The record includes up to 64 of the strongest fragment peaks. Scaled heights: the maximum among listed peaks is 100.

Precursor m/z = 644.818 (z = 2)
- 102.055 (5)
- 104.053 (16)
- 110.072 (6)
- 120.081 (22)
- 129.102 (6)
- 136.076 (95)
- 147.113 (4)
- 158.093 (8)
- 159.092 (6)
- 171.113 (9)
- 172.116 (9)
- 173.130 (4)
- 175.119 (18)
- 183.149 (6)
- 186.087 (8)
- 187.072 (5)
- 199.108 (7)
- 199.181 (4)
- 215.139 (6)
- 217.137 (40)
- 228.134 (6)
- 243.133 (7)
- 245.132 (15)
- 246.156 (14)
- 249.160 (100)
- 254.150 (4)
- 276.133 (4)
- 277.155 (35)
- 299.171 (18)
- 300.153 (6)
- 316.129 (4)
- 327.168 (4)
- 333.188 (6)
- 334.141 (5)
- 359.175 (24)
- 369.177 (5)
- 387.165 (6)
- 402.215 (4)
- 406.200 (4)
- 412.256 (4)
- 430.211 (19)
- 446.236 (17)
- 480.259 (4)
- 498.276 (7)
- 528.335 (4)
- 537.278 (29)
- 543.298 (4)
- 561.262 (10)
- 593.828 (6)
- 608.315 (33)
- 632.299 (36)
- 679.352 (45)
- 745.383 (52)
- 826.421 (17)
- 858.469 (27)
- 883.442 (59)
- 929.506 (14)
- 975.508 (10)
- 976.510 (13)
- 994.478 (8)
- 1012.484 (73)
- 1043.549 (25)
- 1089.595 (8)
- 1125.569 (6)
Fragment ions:
y1 +R: 175.119
y2 +A: 246.156
y3 +S: 333.188
y4 +F: 480.259
y5 +G: 537.278
y6 +A: 608.315
y7 +A: 679.352
y8 +F: 826.421
y9 +G: 883.442
y10 +E: 1012.484
y11 +L: 1125.569
b2 +YL: 277.155
b3 +E: 406.200
y1-NH3: 158.093
y10-H2O: 994.478
a2: 249.160
internal EG: 187.072
internal LE-CO: 215.139
internal LE: 243.133
internal GFA: 276.133
internal LEG: 300.153
internal EGF-H2O: 316.129
internal EGF: 334.141
imm E: 102.055
imm F: 120.081
imm Y: 136.076
Call: YLEGFAAGFSAR
Confidence: very strong, 99%
Molecular formula: C60H85N15O17
Calculated monoisotopic mass: 1287.6248 Da
Intensity explained: 57%
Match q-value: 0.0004

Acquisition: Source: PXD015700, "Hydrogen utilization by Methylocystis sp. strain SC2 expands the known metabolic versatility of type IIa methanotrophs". The sample derives from Methylocystis hydrogenophila. Sample conditions: strain: SC2; material: cells. The peptides result from digestion with trypsin. Acquisition was done on Q Exactive.